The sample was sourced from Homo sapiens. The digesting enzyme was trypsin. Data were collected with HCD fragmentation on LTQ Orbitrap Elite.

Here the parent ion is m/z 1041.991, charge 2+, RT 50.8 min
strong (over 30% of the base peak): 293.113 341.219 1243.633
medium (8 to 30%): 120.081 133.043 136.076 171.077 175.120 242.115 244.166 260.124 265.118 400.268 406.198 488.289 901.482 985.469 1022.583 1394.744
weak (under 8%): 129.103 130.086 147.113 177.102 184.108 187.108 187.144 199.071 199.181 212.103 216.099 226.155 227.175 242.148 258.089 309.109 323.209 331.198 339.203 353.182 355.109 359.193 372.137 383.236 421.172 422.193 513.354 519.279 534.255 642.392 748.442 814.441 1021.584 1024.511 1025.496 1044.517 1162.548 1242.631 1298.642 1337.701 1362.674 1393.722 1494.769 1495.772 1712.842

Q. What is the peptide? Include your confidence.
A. NPC[+57.0215]GC[+57.0215]TGSEVSSVFIFPPK (prob. 0.99)

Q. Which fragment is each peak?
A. 120.08 -> immonium F, 129.10 -> y1-H2O, 130.09 -> y1-NH3, 133.04 -> immonium C(cam), 147.11 -> y1, 184.11 -> a2, 212.10 -> b2, 226.16 -> y2-H2O, 244.17 -> y2, 323.21 -> y3-H2O, 341.22 -> y3, 355.11 -> b3-NH3, 372.14 -> b3, 488.29 -> y4, 748.44 -> y6, 1021.58 -> y9, 1022.58 -> y9 iso1, 1393.72 -> y13, 1494.77 -> y14, 1495.77 -> y14 iso1